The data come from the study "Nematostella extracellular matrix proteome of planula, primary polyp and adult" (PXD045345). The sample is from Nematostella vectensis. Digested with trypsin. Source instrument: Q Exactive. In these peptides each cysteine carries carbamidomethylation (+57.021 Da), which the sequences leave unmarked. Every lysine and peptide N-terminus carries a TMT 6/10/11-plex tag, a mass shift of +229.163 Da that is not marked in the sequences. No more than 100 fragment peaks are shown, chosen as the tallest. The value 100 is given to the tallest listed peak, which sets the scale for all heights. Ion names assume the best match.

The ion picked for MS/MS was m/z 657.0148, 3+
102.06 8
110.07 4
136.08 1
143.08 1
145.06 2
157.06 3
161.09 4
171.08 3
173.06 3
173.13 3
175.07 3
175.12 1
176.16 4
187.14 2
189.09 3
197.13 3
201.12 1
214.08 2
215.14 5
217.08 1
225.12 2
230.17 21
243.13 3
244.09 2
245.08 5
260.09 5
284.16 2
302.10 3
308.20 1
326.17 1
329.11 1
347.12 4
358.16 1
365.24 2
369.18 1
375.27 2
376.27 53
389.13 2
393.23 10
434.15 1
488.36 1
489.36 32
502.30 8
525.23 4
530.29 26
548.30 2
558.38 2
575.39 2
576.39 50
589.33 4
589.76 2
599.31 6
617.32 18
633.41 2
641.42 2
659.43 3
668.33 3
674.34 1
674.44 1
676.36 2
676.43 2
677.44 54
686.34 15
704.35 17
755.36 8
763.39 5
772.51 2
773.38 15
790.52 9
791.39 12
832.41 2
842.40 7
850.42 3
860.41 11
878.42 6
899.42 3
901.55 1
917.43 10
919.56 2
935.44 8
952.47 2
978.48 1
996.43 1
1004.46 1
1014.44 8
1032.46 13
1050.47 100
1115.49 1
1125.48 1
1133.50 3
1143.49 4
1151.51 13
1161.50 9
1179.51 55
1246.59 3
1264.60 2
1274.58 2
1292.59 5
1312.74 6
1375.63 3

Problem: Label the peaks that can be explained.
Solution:
  376.27 y1
  489.36 y2
  576.39 y3
  677.44 y4
  790.52 y5
  919.56 y6
  393.23 b1
  530.29 b2
  617.32 b3
  704.35 b4
  791.39 b5
  878.42 b6
  935.44 b7
  1050.47 b8
  1179.51 b9
  1292.59 b10
  558.38 y3-18
  659.43 y4-18
  772.51 y5-18
  901.55 y6-18
  599.31 b3-18
  686.34 b4-18
  773.38 b5-18
  860.41 b6-18
  917.43 b7-18
  1032.46 b8-18
  1161.50 b9-18
  1274.58 b10-18
  1375.63 b11-18
  365.24 a1
  502.30 a2
  589.33 a3
  676.36 a4
  763.39 a5
  850.42 a6
  1151.51 a9
  1264.60 a10
  145.06 SG internal
  157.06 SS-18 internal
  161.09 TS-28 internal
  171.08 TS-18 internal
  173.06 GD internal
  173.13 SL-28 internal
  175.07 SS internal
  187.14 LT-28 internal
  189.09 TS internal
  197.13 LT-18 internal
  201.12 SL internal
  215.14 LT internal
  217.08 DE-28 internal
  225.12 EL-18 internal
  243.13 EL internal
  245.08 DE internal
  260.09 SGD internal
  302.10 GDE internal
  347.12 SSGD internal
  358.16 DEL internal
  389.13 SGDE internal
  102.06 Imm-E
  110.07 Imm-H
  136.08 Imm-Y
  230.17 whole tag

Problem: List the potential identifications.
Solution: YHSSSSGDELTSLK
P(correct): 99%
Not ruled out: none

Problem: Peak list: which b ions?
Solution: b1, b2, b3, b4, b5, b6, b7, b8, b9 and b10.

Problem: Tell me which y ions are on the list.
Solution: y1, y2, y3, y4, y5 and y6.

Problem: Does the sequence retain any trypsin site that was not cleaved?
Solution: None.